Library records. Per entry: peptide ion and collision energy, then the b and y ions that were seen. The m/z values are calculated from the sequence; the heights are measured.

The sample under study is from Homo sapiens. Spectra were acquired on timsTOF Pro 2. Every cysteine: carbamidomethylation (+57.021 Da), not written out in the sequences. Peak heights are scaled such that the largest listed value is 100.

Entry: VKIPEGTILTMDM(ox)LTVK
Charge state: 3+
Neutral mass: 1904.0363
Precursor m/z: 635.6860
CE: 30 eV
#Mass  Rel. Int. (%)  ion
246.181  100.0  y2
341.255  64.0  b3
427.212  73.2  y7^2+
534.277  73.2  y9^2+
607.348  64.0  y5
624.372  11.6  b6
722.375  46.5  y6
723.373  34.9  b13^2+
725.419  44.2  b7
838.503  38.4  b8
853.416  53.5  y7
951.587  31.4  b9
954.463  69.8  y8
1067.547  41.9  y9
1338.701  50.0  y12

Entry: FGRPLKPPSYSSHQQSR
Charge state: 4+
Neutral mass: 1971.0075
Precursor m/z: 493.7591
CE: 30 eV
#Mass  Rel. Int. (%)  ion
205.097  46.9  b2
262.151  18.9  y2
328.167  96.4  y5^2+
361.198  35.1  b3
390.210  45.9  y3
415.199  58.5  y7^2+
458.251  20.7  b4
496.731  43.2  y8^2+
518.268  36.0  y4
540.247  100.0  y9^2+
571.335  23.4  b5
588.773  21.6  y10^2+
637.300  27.0  y11^2+
655.327  20.7  y5
699.430  39.6  b6
742.359  9.0  y6
829.391  12.6  y7
992.454  10.8  y8
1079.486  58.5  y9
1176.539  42.3  y10

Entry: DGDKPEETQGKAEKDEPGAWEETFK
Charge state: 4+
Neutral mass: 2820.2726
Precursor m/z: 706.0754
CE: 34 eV
#Mass  Rel. Int. (%)  ion
294.181  43.5  y2
386.161  73.3  b7^2+
395.229  34.4  y3
416.178  16.8  b4
436.685  25.2  b8^2+
513.230  17.6  b5
524.271  16.0  y4
529.225  22.9  b10^2+
532.756  100.0  y9^2+
628.791  23.7  b12^2+
642.273  8.4  b6
653.314  61.8  y5
693.313  9.9  b13^2+
718.838  32.1  y12^2+
771.316  20.6  b7
783.360  17.6  y13^2+
814.874  49.6  b15^2+
818.878  9.9  y14^2+
839.393  9.9  y6
872.363  36.6  b8
879.395  9.2  b16^2+
910.430  25.2  y7
911.436  20.6  y16^2+
967.452  42.7  y8
975.466  51.9  y17^2+
1025.990  18.3  y18^2+
1064.505  19.8  y9
1084.990  32.8  b20^2+
1090.511  27.5  y19^2+
1149.511  19.1  b21^2+
1185.538  16.0  b11
1193.547  9.9  y10
1203.558  8.4  y21^2+
1308.574  18.3  y11

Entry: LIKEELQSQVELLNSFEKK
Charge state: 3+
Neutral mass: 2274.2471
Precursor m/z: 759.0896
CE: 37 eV
#Mass  Rel. Int. (%)  ion
227.175  20.8  b2
275.208  35.8  y2
376.701  40.6  y6^2+
404.250  35.8  y3
427.753  21.7  b7^2+
433.243  79.2  y7^2+
471.269  47.2  b8^2+
489.785  38.7  y8^2+
535.298  100.0  b9^2+
551.319  25.5  y4
554.306  69.8  y9^2+
584.832  84.9  b10^2+
603.840  94.3  y10^2+
613.356  46.2  b5
638.351  21.7  y5
705.896  23.6  b12^2+
711.385  55.7  y12^2+
726.440  10.4  b6
752.394  22.6  y6
775.415  9.4  y13^2+
854.498  10.4  b7
865.478  65.1  y7
960.999  52.8  y16^2+
978.562  9.4  y8
1025.047  50.0  y17^2+
1069.589  43.4  b9
1081.589  24.5  y18^2+
1107.604  58.5  y9
1168.657  66.0  b10
1206.673  22.6  y10
1334.731  23.6  y11
1410.784  23.6  b12
1421.763  21.7  y12
1637.911  10.4  b14
1662.906  40.6  y14

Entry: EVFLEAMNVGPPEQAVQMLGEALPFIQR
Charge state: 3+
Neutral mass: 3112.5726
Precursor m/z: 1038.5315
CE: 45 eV
#Mass  Rel. Int. (%)  ion
376.187  14.5  b3
489.271  6.6  b4
563.330  15.1  y4
618.313  25.0  b5
660.383  36.8  y5
689.350  31.6  b6
701.879  27.6  y12^2+
773.467  33.5  y6
820.391  6.6  b7
844.504  13.8  y7
934.434  16.4  b8
1012.535  10.5  y18^2+
1030.568  33.5  y9
1033.502  100.0  b9
1041.046  14.5  y19^2+
1090.524  35.5  b10
1143.652  24.3  y10
1248.641  36.2  y23^2+
1274.693  29.0  y11
1284.629  27.0  b12
1402.751  18.4  y12
1501.820  7.2  y13
1572.857  19.7  y14

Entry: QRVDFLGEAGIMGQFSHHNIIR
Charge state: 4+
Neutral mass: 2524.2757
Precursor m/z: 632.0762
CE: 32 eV
#Mass  Rel. Int. (%)  ion
395.228  19.1  y6^2+
438.744  43.5  y7^2+
473.243  25.2  b8^2+
499.262  81.7  b4
512.278  90.4  y8^2+
515.330  70.5  y4
576.307  23.5  y9^2+
604.818  91.3  y10^2+
646.331  33.9  b5
652.389  59.1  y5
670.338  100.0  y11^2+
726.880  25.2  y12^2+
755.391  29.6  y13^2+
759.415  82.6  b6
789.448  70.5  y6
790.909  40.0  y14^2+
816.436  42.6  b7
876.480  58.3  y7
883.941  20.9  y16^2+
945.479  44.3  b8
1016.516  34.8  b9
1023.548  33.9  y8
1073.537  46.9  b10
1208.628  33.9  y10
1339.669  20.0  y11

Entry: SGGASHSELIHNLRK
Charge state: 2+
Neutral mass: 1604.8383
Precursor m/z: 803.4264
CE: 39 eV
#Mass  Rel. Int. (%)  ion
416.298  18.9  y3
497.210  100.0  b6
530.341  75.5  y4
584.242  90.6  b7
713.285  20.8  b8
780.484  52.8  y6
826.369  84.9  b9
893.568  43.4  y7
939.453  71.7  b10
1022.611  88.7  y8
1076.512  90.6  b11
1109.643  64.2  y9
1246.702  30.2  y10
1333.734  58.5  y11

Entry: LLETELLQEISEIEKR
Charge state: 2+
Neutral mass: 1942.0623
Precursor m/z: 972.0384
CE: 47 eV
#Mass  Rel. Int. (%)  ion
227.175  33.7  b2
303.214  55.0  y2
356.218  80.0  b3
432.257  100.0  y3
457.266  58.7  b4
545.341  33.7  y4
586.308  67.5  b5
699.392  46.2  b6
761.415  53.8  y6
812.476  56.2  b7
874.499  28.8  y7
1003.542  30.0  y8
1131.600  65.0  y9
1244.684  43.8  y10
1357.769  15.0  y11
1486.811  12.5  y12
1587.859  28.8  y13

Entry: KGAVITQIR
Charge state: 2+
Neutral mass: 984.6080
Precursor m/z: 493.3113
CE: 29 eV
#Mass  Rel. Int. (%)  ion
257.161  18.1  b3
356.229  10.7  b4
416.262  39.5  y3
517.309  55.4  y4
630.393  100.0  y5
698.420  10.7  b7
729.462  23.3  y6
800.499  45.6  y7
857.520  81.9  y8

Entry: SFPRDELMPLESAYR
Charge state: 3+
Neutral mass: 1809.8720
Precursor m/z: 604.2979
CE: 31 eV
#Mass  Rel. Int. (%)  ion
338.182  47.7  y2
409.219  93.8  y3
496.251  41.5  y4
603.289  100.0  b5
625.294  16.9  y5
732.331  92.3  b6
738.378  16.9  y6
788.893  15.4  y13^2+
835.431  75.4  y7
845.415  15.4  b7
976.456  20.0  b8

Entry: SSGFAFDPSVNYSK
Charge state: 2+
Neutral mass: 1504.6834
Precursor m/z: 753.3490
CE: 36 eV
#Mass  Rel. Int. (%)  ion
232.093  39.2  b3
234.145  48.2  y2
379.161  39.8  b4
397.208  15.1  y3
450.198  13.9  b5
511.251  17.5  y4
597.267  27.7  b6
610.320  6.6  y5
697.352  6.0  y6
712.294  20.5  b7
794.404  100.0  y7
909.431  19.9  y8
1056.500  26.5  y9
1127.537  27.1  y10
1274.605  22.3  y11
1331.627  7.2  y12

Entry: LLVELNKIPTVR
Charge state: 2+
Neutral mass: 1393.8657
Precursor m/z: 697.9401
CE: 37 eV
#Mass  Rel. Int. (%)  ion
326.244  25.8  b3
455.286  68.4  b4
472.288  100.0  y4
568.370  22.6  b5
585.372  54.8  y5
682.413  14.8  b6
713.467  30.3  y6
827.510  63.2  y7
923.592  17.4  b8
940.594  37.4  y8
1069.636  31.6  y9
1168.705  16.1  y10
1220.761  7.1  b11
1281.789  13.5  y11